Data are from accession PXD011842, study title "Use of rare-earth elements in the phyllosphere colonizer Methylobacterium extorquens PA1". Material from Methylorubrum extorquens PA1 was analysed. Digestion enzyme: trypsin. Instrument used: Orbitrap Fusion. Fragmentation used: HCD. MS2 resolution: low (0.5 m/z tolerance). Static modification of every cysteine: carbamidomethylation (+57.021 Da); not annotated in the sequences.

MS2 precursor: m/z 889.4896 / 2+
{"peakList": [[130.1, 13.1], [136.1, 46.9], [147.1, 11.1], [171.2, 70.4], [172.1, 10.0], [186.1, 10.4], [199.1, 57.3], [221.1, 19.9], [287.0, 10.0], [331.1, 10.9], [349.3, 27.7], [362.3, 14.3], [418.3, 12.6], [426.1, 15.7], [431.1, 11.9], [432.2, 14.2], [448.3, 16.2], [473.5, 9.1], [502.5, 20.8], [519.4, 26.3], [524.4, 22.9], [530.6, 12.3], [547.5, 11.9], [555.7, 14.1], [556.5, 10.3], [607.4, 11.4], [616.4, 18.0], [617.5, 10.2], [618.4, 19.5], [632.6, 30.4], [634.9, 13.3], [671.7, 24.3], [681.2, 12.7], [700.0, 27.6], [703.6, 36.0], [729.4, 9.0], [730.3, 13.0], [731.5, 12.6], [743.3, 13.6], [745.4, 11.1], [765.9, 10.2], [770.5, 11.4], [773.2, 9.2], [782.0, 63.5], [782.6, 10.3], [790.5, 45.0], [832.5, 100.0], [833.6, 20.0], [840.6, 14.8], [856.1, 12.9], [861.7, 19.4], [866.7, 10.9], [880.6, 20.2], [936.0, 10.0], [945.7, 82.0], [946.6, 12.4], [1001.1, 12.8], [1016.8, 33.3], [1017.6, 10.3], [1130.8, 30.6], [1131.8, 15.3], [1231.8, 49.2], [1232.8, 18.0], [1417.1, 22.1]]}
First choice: VVYGQTNAIEALTSAIK
ID confidence: 0.99
Backbone bonds with an ion: 11 of 16; Protein match: ATP-dependent Clp protease ATP-binding subunit ClpA (clpA, A0A1S1P5W2); Location: 473-489; Taxon: Methylorubrum extorquens; Measured neutral mass: 1776.965 Da
Fragment ions:
- imm Y, 136.1
- a2, 171.2
- b2, 199.1
- b3, 362.3
- y4, 418.3
- y9^2, 473.5
- y5-17, 502.5
- y5, 519.4
- b5, 547.5
- y6, 632.6
- y7, 703.6
- b7-17, 745.4
- y15^2, 790.5
- y8, 832.5
- precursor-18^2, 880.6
- y9, 945.7
- y10, 1016.8
- y10 13C, 1017.6
- y11, 1130.8
- y11 13C, 1131.8
- y12, 1231.8
- y12 13C, 1232.8